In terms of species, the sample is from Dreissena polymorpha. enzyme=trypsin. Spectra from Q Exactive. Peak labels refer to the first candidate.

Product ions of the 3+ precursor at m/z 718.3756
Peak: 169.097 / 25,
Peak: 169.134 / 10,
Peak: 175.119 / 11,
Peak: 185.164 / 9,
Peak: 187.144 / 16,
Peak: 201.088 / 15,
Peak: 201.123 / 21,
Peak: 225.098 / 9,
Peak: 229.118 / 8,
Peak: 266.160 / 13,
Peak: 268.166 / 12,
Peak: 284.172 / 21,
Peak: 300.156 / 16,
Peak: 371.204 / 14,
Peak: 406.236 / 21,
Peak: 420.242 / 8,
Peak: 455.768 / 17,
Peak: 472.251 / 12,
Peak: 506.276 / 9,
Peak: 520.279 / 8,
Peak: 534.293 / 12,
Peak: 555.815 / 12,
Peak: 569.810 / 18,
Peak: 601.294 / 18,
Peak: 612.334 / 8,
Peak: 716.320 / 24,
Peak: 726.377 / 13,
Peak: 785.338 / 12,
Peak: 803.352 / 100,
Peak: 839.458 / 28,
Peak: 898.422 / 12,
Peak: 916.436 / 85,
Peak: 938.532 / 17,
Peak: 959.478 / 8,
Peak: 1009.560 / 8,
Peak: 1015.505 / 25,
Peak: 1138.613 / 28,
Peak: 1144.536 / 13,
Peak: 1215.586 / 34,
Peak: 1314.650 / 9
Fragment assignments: 284.172 y2 +HK, 371.204 y3 +S, 472.251 y4 +T, 601.294 y5 +E, 716.320 y6 +D, 803.352 y7 +S, 916.436 y8 +L, 1015.505 y9 +V, 1215.586 y11 +AE, 1314.650 y12 +V, 169.097 b2 +AP, 268.166 b3 +V, 612.334 b6 +TDK, 726.377 b7 +N, 839.458 b8 +I, 938.532 b9 +V, 1009.560 b10 +A, 1138.613 b11 +E, 569.810 b11++, 266.160 y2-H2O, 785.338 y7-H2O, 898.422 y8-H2O, 201.088 int AE, 201.123 int VT, 225.098 int SH, 229.118 int EV, 300.156 int VAE
Hits:
* APVTDKNIVAEVLSDETSHK, 0.99
Precursor error: +1.8 ppm | Matched intensity: 80% | Bonds covered: 15 of 19 | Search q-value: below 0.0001 | Protein: Uncharacterized protein (DPMN_182819, A0A9D4I506) | Residues: 147-166 | Protein's organism: Dreissena polymorpha | Residues whose order the peaks leave open: A1-P2, T4-K6, H19-K20